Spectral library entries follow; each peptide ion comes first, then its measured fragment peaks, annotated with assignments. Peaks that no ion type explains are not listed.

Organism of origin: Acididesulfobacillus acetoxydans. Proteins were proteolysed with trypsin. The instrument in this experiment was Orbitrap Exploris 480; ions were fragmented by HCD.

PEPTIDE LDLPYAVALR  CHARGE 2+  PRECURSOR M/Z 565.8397
136.08 / 39 (imm Y)
175.12 / 64 (y1)
183.15 / 28 (internal-LP-CO)
201.12 / 122 (a2)
211.15 / 27 (internal-LP)
229.12 / 262 (b2)
233.13 / 106 (internal-PY-CO)
261.12 / 80 (internal-PY)
288.21 / 21 (y2)
326.17 / 16 (internal-DLP)
332.16 / 49 (internal-PYA)
342.21 / 38 (b3)
359.25 / 69 (y3)
395.24 / 398 (y7++)
431.23 / 19 (internal-PYAV)
451.78 / 57 (y8++)
458.31 / 99 (y4)
529.35 / 285 (y5)
692.41 / 371 (y6)
772.43 / 24 (b7)
789.47 / 1000 (y7)
902.55 / 104 (y8)
1017.58 / 94 (y9)
Match confidence: 0.90

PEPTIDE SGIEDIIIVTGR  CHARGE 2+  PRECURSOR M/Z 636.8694
102.06 / 172 (imm E)
143.12 / 133 (internal-GI-CO)
171.11 / 159 (internal-GI)
173.13 / 219 (internal-VT-CO)
175.12 / 194 (y1)
201.13 / 153 (internal-VT)
229.12 / 81 (internal-DI)
243.14 / 90 (internal-IE)
258.15 / 241 (b3)
316.16 / 76 (y3-NH3)
333.19 / 234 (y3)
358.16 / 140 (internal-IED)
387.19 / 94 (b4)
432.26 / 281 (y4)
484.21 / 113 (b5-H2O)
502.22 / 260 (b5)
545.35 / 594 (y5)
615.30 / 102 (b6)
658.43 / 1000 (y6)
728.39 / 126 (b7)
771.51 / 325 (y7)
886.54 / 574 (y8)
1015.58 / 656 (y9)
Match confidence: 0.99

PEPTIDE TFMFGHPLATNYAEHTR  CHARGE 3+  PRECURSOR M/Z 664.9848
104.05 / 76 (imm M)
110.07 / 252 (imm H)
120.08 / 165 (imm F)
136.08 / 241 (imm Y)
157.13 / 109 (internal-LA-CO)
175.12 / 224 (y1)
185.13 / 105 (internal-LA)
195.09 / 89 (internal-GH)
221.13 / 1000 (a2)
249.12 / 356 (b2)
342.16 / 124 (internal-FGH)
413.23 / 98 (y3)
473.20 / 175 (internal-MFGH)
542.28 / 108 (y4)
613.31 / 267 (y5)
628.32 / 68 (y11-NH3++)
636.82 / 202 (y11++)
733.88 / 67 (y13++)
776.38 / 179 (y6)
872.92 / 233 (y15++)
873.42 / 318 (y15++ isotope)
890.43 / 119 (y7)
991.48 / 95 (y8)
1062.51 / 124 (y9)
1175.60 / 62 (y10)
1217.59 / 61 (b11)
1255.62 / 70 (y11-NH3)
1272.64 / 537 (y11)
Match confidence: 0.99

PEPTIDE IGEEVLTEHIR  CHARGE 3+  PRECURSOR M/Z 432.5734
102.06 / 186 (imm E)
143.12 / 67 (a2)
171.11 / 169 (b2)
175.12 / 431 (y1)
271.18 / 140 (y2-NH3)
288.20 / 396 (y2)
316.12 / 490 (internal-GEE)
328.18 / 92 (y5++)
384.72 / 129 (y6++)
415.18 / 153 (internal-GEEV)
425.26 / 280 (y3)
434.26 / 110 (y7++)
489.77 / 181 (y8-H2O++)
498.78 / 100 (y8++)
554.30 / 339 (y4)
591.81 / 191 (y10++)
655.35 / 965 (y5)
768.44 / 1000 (y6)
867.51 / 339 (y7)
996.55 / 168 (y8)
Match confidence: 0.99